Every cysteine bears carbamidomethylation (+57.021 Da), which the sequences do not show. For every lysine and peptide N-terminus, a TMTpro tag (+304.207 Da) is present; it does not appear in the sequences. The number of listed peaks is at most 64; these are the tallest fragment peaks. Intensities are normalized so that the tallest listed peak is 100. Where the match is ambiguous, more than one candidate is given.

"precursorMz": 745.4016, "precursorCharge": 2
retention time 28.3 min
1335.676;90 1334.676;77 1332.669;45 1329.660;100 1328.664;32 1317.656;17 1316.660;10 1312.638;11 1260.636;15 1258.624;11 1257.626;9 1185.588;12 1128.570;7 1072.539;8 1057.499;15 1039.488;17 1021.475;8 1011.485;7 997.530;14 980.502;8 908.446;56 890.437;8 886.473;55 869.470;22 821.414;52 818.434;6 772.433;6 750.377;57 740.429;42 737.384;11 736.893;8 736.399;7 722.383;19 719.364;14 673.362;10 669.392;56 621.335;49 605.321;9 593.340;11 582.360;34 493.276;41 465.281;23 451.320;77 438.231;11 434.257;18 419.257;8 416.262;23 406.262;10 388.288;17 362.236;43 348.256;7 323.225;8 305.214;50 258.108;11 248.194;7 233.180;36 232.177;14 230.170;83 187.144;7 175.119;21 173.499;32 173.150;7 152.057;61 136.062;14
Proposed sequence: GMQEASMK - high
Modifications: only the fixed ones
Molecular formula: C50[13C]14H110N12[15N]4O19S2
Calculated mass: 1488.7926 Da
Error: -2.6 ppm
Backbone bonds with an ion: 7 of 7
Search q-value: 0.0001
Protein match: Amphiphysin (Amph, O08838)
Ion assignments:
1335.676;90[n/a] 1334.676;77[n/a] 1332.669;45[n/a] 1329.660;100[n/a] 1328.664;32[n/a] 1317.656;17[n/a] 1316.660;10[n/a] 1312.638;11[n/a] 1260.636;15[n/a] 1258.624;11[n/a] 1257.626;9[n/a] 1185.588;12[n/a] 1128.570;7[y7] 1072.539;8[n/a] 1057.499;15[n/a] 1039.488;17[b7] 1021.475;8[b7-18] 1011.485;7[a7] 997.530;14[y6] 980.502;8[y6-17] 908.446;56[b6] 890.437;8[b6-18] 886.473;55[n/a] 869.470;22[y5] 821.414;52[b5] 818.434;6[n/a] 772.433;6[n/a] 750.377;57[b4] 740.429;42[y4] 737.384;11[n/a] 736.893;8[precursor-17^2] 736.399;7[precursor-18^2] 722.383;19[a4] 719.364;14[n/a] 673.362;10[n/a] 669.392;56[y3] 621.335;49[b3] 605.321;9[n/a] 593.340;11[a3] 582.360;34[y2] 493.276;41[b2] 465.281;23[a2] 451.320;77[y1] 438.231;11[n/a] 434.257;18[n/a] 419.257;8[n/a] 416.262;23[n/a] 406.262;10[n/a] 388.288;17[n/a] 362.236;43[b1] 348.256;7[n/a] 323.225;8[n/a] 305.214;50[intact tag] 258.108;11[n/a] 248.194;7[n/a] 233.180;36[n/a] 232.177;14[n/a] 230.170;83[n/a] 187.144;7[n/a] 175.119;21[n/a] 173.499;32[n/a] 173.150;7[n/a] 152.057;61[n/a] 136.062;14[n/a]

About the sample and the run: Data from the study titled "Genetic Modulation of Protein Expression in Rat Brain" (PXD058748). The sample under study is from Rattus norvegicus. Conditions of this sample: material: whole brain. Digestion protease: trypsin. Precursors were fragmented using HCD; instrument: Orbitrap Fusion.